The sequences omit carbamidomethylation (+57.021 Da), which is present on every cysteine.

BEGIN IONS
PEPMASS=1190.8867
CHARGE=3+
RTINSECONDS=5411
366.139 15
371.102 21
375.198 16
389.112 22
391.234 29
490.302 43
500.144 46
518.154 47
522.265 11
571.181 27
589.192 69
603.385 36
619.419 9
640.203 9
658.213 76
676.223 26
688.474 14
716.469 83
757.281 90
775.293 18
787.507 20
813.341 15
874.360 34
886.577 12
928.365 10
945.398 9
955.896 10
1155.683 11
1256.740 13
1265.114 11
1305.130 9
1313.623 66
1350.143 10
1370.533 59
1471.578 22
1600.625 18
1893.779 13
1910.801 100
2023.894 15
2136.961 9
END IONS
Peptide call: CSGTEASVVAPPPVVLLPD(-h2o)VETPSEEDCMFGNGK (35%); another sequence or form (65%)
Neutral mass: 3569.638 Da
Marked peaks: 375.20 y(4) | 522.27 y(5) | 813.34 y(7) | 928.37 y(8) | 1305.13 y(24)++ | 1370.53 y(12) | 1471.58 y(13) | 1600.63 y(14) | 1893.78 y(17)

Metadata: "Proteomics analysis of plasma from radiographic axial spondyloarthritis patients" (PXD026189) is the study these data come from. Sample species: Homo sapiens. Plasma depleted of six abundant proteins (Hu6 affinity cartridge), short SDS-PAGE migration, single band excised, trypsin digestion, label-free LC-MS/MS on Q Exactive HF. Sample conditions: material: depleted plasma; treatment: adalimumab; clinical group: axial spondyloarthritis, non-responder. The sample was digested using trypsin. Mass spectrometer: Q Exactive HF.